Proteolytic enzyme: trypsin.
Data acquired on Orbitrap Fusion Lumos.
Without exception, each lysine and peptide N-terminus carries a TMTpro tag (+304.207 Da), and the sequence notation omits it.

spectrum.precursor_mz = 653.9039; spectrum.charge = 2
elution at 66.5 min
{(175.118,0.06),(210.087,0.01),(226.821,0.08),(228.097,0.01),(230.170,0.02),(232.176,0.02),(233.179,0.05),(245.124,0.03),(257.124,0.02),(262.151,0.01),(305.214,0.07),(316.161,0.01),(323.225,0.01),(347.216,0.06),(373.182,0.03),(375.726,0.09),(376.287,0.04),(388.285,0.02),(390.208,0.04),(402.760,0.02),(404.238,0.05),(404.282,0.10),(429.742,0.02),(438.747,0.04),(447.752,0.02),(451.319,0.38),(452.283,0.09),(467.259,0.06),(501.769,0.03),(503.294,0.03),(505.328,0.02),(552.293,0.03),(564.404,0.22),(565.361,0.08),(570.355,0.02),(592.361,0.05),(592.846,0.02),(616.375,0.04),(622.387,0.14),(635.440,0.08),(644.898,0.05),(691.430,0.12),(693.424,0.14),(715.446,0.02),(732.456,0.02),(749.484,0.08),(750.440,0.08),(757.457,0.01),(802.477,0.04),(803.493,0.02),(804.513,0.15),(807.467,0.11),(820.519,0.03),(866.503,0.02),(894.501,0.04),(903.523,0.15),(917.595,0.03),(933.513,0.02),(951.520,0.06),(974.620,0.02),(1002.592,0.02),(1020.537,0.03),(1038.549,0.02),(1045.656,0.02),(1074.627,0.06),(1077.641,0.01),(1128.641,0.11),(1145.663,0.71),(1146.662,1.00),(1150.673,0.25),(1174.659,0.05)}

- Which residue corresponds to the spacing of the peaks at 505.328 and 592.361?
  The residue matching the gap of 87.033 is serine (S), residue mass 87.032.

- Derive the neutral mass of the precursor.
  1305.793 Da, calculated as (m/z − 1.00728) × 2.

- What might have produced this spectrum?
  VTSVLIGASR (prob. 99%)

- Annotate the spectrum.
  y1 at 175.118, y2 at 262.151, y4 at 390.208, y5 at 503.294, y6 at 616.375, y7 at 715.446, y8 at 802.477, y9 at 903.523, b1 at 404.282, b2 at 505.328, b3 at 592.361, b4 at 691.430, b5 at 804.513, b6 at 917.595, b7 at 974.620, b8 at 1045.656, y2-NH3 at 245.124, y3-NH3 at 316.161, y4-NH3 at 373.182, a1 at 376.287, precursor-H2O++ at 644.898, cleaved tag at 305.214
Probable second peptide in the scan: FLGAGGSGSTANAIK (3+, m/z 653.71): y1 at 451.319, y2 at 564.404, b2 at 565.361, b3 at 622.387, y3 at 635.440, b4 at 693.424, y4 at 749.484, b6 at 807.467, y5 at 820.519, b7 at 894.501, b8 at 951.520, b9 at 1038.549